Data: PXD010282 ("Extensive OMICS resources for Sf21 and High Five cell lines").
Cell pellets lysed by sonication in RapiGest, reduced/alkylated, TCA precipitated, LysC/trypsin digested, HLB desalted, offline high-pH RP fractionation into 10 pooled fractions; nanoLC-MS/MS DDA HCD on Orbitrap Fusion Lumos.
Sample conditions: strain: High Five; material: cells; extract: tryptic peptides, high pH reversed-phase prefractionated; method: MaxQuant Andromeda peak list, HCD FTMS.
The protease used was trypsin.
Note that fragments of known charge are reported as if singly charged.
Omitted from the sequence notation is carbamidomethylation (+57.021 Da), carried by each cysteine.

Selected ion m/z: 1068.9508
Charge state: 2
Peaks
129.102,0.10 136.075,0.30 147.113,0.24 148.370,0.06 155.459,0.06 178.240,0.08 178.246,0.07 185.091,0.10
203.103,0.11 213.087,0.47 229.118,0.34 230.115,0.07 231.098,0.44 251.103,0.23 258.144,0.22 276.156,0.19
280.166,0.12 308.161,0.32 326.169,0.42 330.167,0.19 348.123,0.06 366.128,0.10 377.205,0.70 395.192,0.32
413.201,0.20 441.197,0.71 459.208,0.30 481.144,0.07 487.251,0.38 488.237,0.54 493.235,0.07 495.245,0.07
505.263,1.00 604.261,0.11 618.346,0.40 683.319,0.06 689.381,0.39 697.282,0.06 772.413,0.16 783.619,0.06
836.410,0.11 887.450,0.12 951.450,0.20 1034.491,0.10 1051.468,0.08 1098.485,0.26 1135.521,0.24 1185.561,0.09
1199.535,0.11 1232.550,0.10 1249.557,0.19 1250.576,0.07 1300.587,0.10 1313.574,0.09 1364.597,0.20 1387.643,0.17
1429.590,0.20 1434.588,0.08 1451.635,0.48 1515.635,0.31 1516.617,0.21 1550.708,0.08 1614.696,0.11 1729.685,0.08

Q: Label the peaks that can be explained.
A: {"147.11": "y1 +K", "276.16": "y2 +E", "377.21": "y3 +T", "505.26": "y4 +Q", "618.35": "y5 +I", "689.38": "y6 +A", "836.41": "y7 +M(ox)", "951.45": "y8 +D", "1098.49": "y9 +M(ox)", "1199.54": "y10 +T", "1313.57": "y11 +N", "1515.64": "y13 +SD", "231.10": "b2 +ET", "459.21": "b4 +LD", "129.10": "y1-18", "258.14": "y2-18", "487.25": "y4-18", "488.24": "y4-17", "887.45": "y8-64", "1034.49": "y9-64", "1364.60": "y12-64", "1451.64": "y13-64", "1614.70": "y14-64", "213.09": "b2-18", "326.17": "b3-18", "441.20": "b4-18", "604.26": "b5-18", "203.10": "a2", "229.12": "int LD", "230.12": "int QT", "251.10": "int YS", "330.17": "int TLD", "366.13": "int DYS", "481.14": "int M(ox)DM(ox)A", "136.08": "imm Y"}

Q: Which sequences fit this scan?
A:
- ETLDYSDNTM(ox)DM(ox)AIQTEK | firm

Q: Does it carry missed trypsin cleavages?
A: None were missed.